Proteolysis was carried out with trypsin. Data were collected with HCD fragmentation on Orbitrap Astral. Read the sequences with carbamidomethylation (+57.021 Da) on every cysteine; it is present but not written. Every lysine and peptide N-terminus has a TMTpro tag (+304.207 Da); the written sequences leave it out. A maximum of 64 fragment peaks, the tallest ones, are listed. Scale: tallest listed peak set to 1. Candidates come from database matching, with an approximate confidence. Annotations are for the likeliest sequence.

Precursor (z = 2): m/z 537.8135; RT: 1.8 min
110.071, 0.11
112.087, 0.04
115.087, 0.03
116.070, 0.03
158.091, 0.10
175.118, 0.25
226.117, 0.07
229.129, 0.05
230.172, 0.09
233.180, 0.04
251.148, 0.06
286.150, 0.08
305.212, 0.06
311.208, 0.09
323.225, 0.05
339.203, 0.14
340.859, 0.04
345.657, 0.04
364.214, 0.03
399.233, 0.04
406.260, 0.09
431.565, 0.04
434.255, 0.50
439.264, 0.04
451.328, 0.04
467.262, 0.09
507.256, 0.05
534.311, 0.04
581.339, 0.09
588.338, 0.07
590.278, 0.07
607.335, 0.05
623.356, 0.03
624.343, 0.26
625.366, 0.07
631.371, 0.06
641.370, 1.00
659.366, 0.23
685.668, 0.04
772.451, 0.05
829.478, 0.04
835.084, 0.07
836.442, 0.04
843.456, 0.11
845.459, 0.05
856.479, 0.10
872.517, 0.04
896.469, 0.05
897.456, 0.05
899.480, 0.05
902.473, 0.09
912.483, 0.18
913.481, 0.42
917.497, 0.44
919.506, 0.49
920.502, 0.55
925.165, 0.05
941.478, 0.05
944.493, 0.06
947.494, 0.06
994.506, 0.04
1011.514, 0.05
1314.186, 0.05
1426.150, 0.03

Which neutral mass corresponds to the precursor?
It comes to 1073.612 Da, via (m/z − 1.00728) × 2.

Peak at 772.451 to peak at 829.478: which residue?
The gap equals 57.027 and corresponds to glycine (G), which has a residue mass of 57.021.

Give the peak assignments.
{"112.087": "imm(R-NH3)", "158.091": "y(1)-NH3", "175.118": "y(1)", "226.117": "internal-PGA", "229.129": "y(2)-NH3", "286.150": "y(3)-NH3", "305.212": "cleaved tag", "339.203": "internal-PGAL", "399.233": "y(4)-NH3", "406.260": "a(1)", "434.255": "b(1)", "467.262": "internal-PGALGA", "588.338": "b(3)", "624.343": "y(7)-NH3", "631.371": "a(4)", "641.370": "y(7)", "659.366": "b(4)", "772.451": "b(5)", "829.478": "b(6)"}

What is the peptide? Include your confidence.
1. EPGALGAR (99%)

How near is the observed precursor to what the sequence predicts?
From the calculated m/z, 537.8150, an error of -2.7 ppm follows.

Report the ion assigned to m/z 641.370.
The ion y(7) gives the peak at m/z 641.370; it corresponds to the last 7 residues (PGALGAR), charge 1+.